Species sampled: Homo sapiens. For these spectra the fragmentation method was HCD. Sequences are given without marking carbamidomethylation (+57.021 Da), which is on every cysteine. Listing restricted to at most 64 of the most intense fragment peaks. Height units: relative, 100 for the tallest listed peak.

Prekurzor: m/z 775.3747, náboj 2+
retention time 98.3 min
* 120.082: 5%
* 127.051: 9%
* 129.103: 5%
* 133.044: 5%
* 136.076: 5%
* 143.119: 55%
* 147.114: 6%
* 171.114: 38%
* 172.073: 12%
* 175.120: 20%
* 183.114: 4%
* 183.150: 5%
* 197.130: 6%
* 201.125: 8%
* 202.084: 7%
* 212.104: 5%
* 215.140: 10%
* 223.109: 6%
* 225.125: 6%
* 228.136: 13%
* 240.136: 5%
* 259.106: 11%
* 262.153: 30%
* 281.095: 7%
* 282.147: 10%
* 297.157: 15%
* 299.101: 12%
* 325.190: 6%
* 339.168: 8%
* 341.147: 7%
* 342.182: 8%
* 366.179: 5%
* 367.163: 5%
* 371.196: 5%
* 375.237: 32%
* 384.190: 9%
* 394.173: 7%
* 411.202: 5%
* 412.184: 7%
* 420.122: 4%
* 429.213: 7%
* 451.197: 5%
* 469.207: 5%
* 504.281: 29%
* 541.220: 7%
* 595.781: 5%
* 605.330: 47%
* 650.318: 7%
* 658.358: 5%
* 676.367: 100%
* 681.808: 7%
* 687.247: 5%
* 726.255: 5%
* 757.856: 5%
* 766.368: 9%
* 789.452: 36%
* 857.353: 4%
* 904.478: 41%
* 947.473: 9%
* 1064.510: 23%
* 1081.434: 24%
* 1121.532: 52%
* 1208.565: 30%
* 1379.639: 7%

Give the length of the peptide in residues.
Number of residues: 15.

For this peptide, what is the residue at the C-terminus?
It is arginine (R).

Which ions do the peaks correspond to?
676.367 is y6 | 143.119 is a2 | 1121.532 is y10 | 605.330 is y5 | 904.478 is y8 | 171.114 is b2 | 789.452 is y7 | 375.237 is y3 | 262.153 is y2 | 1208.565 is y11 | 504.281 is y4 | 1064.510 is y9 | 175.120 is y1 | 228.136 is b3 | 172.073 is internal GN | 259.106 is internal GNS | 766.368 is p-H2O(2+) | 201.125 is internal LS | 342.182 is b4 | 202.084 is internal NS | 412.184 is b5-NH3 | 429.213 is b5 | 681.808 is y13-NH3(2+) | 1379.639 is y13 | 133.044 is imm. C(cam) | 595.781 is y11-H2O(2+) | 658.358 is y6-H2O | 411.202 is b5-H2O | 469.207 is b6-NH3 | 420.122 is internal SGCD | 857.353 is b9-NH3 | 183.114 is internal LS-H2O

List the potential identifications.
GLGNSGCDIATELSR (prob. 99%)

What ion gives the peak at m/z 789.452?
Peak m/z 789.452 -> y7: the last 7 residues (IATELSR), charge 1+.

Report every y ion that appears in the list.
y1, y2, y3, y4, y5, y6, y7, y8, y9, y10, y11 and y13.

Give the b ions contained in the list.
b2, b3, b4 and b5.

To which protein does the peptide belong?
Flavin-containing monooxygenase 3 (FMO3, P31513), residues 191 to 205.